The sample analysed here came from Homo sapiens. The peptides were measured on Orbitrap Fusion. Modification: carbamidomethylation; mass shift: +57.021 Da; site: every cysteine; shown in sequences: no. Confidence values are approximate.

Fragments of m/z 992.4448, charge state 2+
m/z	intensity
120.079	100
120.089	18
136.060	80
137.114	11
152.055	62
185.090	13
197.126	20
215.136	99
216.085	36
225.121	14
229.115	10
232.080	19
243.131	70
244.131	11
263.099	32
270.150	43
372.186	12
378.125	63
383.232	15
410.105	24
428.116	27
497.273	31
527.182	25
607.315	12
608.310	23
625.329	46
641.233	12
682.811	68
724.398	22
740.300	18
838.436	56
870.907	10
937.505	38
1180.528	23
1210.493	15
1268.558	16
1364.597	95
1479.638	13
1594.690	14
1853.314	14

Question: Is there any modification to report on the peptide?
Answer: Yes, the peptide is modified: phosphorylation on Y8 and a heavy SILAC label on K16.

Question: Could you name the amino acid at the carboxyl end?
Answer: Lysine (K)

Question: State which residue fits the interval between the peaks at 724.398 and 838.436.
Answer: Gap 114.038: asparagine (N), residue mass 114.043.

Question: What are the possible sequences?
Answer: ELFDDPSY[+79.9663]VNVQNLDK[+8.0142]
Confidence: 0.95

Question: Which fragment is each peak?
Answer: imm(F) at 120.079 | y1-18 at 137.114 | internal PS at 185.090 | a2 at 215.136 | b2-18 at 225.121 | internal LD at 229.115 | b2 at 243.131 | b2 13C at 244.131 | internal FD at 263.099 | y2 at 270.150 | b3-18 at 372.186 | internal FDD at 378.125 | y3 at 383.232 | internal PSY[+79.9663]-18 at 410.105 | internal PSY[+79.9663] at 428.116 | y4 at 497.273 | internal PSY[+79.9663]V at 527.182 | y5-18 at 607.315 | y5 at 625.329 | internal PSY[+79.9663]VN at 641.233 | y11^2+ at 682.811 | y6 at 724.398 | internal PSY[+79.9663]VNV at 740.300 | y7 at 838.436 | y8 at 937.505 | y9 at 1180.528 | y12 at 1479.638

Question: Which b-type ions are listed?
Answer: b2.